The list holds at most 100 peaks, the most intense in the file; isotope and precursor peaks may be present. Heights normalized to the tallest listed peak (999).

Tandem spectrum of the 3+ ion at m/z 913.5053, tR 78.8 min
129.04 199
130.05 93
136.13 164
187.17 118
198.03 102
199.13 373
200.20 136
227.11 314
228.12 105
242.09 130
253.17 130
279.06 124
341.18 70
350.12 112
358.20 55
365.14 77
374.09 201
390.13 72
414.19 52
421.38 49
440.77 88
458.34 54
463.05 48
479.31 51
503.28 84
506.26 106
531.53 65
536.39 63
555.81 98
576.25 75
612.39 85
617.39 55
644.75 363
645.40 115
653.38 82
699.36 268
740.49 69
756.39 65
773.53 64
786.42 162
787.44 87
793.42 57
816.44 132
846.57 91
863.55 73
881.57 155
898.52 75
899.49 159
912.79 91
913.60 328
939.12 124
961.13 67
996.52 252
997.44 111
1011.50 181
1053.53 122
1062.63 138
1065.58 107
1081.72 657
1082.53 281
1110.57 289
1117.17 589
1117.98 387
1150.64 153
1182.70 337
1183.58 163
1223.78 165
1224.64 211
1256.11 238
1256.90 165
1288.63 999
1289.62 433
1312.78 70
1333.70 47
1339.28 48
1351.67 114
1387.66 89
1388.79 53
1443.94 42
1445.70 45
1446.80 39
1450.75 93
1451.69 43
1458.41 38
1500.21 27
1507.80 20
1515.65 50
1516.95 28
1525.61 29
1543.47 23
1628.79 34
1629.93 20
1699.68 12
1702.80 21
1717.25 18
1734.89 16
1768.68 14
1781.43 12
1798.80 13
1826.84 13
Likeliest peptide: [Formyl]-NKPATLSTGLVIQVPEYLSPGEKIR, probability 80%; else NKPAT[Formyl]LSTGLVIQVPEYLSPGEKIR, probability 5%
The site of the modification is ambiguous.
Measured neutral mass: 2737.494 Da
Annotation (top candidate): 699.36 = y6, 786.42 = y7 +S, 899.49 = y8 +L, 1062.63 = y9 +Y, 1288.63 = y11 +PE, 644.75 = y11^2, 1387.66 = y12 +V, 1515.65 = y13 +Q, 1628.79 = y14 +I, 1150.64 = y21^2, 653.38 = b6, 740.49 = b7 +S, 421.38 = b8^2 +T, 898.52 = b9 +G, 1011.50 = b10 +L, 1110.57 = b11 +V, 555.81 = b11^2, 1223.78 = b12 +I, 612.39 = b12^2, 1351.67 = b13 +Q, 1450.75 = b14 +V, 881.57 = y8-H2O, 253.17 = b2-H2O, 1333.70 = b13-H2O, 350.12 = b3-H2O or y6^2, 506.26 = b10^2 or y13^3, 787.44 = y7+i, 1289.62 = y11+i, 1388.79 = y12+i, 1451.69 = b14+i, 1629.93 = y14+i

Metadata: The proteins were cleaved with trypsin. Note that the data were acquired on Orbitrap Fusion with HCD fragmentation. MS2 resolution: low (0.5 m/z tolerance).